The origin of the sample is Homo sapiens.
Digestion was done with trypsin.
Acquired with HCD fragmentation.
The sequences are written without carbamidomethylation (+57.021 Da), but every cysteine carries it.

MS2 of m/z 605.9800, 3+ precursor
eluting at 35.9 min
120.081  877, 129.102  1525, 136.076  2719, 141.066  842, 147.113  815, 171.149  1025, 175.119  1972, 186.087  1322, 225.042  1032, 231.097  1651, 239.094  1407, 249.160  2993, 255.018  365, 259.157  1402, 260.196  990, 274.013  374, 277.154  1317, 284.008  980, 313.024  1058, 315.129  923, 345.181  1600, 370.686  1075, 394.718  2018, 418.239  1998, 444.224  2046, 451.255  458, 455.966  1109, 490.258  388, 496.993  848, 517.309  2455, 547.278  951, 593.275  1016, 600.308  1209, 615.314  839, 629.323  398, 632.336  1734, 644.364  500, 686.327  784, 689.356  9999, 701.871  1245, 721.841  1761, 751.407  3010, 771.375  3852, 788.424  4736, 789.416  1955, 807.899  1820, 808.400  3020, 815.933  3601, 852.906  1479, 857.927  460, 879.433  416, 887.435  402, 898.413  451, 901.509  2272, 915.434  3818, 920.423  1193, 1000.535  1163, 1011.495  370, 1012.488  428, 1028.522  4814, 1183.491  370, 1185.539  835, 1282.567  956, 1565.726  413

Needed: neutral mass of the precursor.
1814.918 Da, obtained as 3 × (m/z − 1.00728).

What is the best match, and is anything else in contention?
ANEVDRMVLVGDVKDR - high, 90%

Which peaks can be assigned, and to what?
175.119 → y1+
418.239 → y3+
517.309 → y4+
259.157 → y4++
632.336 → y5+
689.356 → y6+
345.181 → y6++
788.424 → y7+
394.718 → y7++
901.509 → y8+
451.255 → y8++
644.364 → y11++
701.871 → y12++
751.407 → y13++
815.933 → y14++
186.087 → b2+
315.129 → b3+
915.434 → b8+
1028.522 → b9+
615.314 → y5-NH3+
898.413 → b8-NH3+
1011.495 → b9-NH3+
887.435 → a8+
600.308 → precursor-NH3+++

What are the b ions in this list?
b2, b3, b8 and b9.